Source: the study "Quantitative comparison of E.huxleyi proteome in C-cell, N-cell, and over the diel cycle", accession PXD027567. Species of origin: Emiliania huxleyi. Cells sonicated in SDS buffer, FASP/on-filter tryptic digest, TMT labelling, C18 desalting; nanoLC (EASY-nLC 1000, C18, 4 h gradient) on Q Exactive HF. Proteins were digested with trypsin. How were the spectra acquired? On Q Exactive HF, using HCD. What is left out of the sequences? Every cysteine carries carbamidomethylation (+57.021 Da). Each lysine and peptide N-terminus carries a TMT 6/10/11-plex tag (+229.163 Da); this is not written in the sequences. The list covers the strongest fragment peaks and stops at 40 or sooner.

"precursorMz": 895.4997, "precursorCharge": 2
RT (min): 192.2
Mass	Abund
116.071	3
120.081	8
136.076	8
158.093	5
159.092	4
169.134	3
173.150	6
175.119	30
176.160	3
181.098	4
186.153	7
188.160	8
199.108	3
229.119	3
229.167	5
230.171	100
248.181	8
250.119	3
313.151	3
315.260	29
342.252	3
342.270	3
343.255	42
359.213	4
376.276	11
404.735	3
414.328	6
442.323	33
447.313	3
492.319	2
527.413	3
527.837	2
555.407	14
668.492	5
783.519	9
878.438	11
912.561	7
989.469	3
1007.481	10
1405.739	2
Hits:
1. IVILDEPTNYLDR | near certain, 99%
PTMs: only the fixed ones
Chemical formula: C78[13C]4H133N18[15N]O25
Explained intensity: 78%
Bond coverage: 7 of 12
Specificity: one end was not made by the enzyme
Residues whose order the peaks leave open: P7-D12
Peaks accounted for: 136.076: imm(Y); 158.093: y1-NH3; 175.119: y1; 181.098: PT-H2O internal; 199.108: PT internal; 229.119: LD internal; 230.171: whole tag; 313.151: PTN internal; 315.260: a1; 343.255: b1; 414.328: a2; 442.323: b2; 527.413: a3; 555.407: b3; 668.492: b4; 783.519: b5; 878.438: y7; 912.561: b6; 989.469: y8-H2O; 1007.481: y8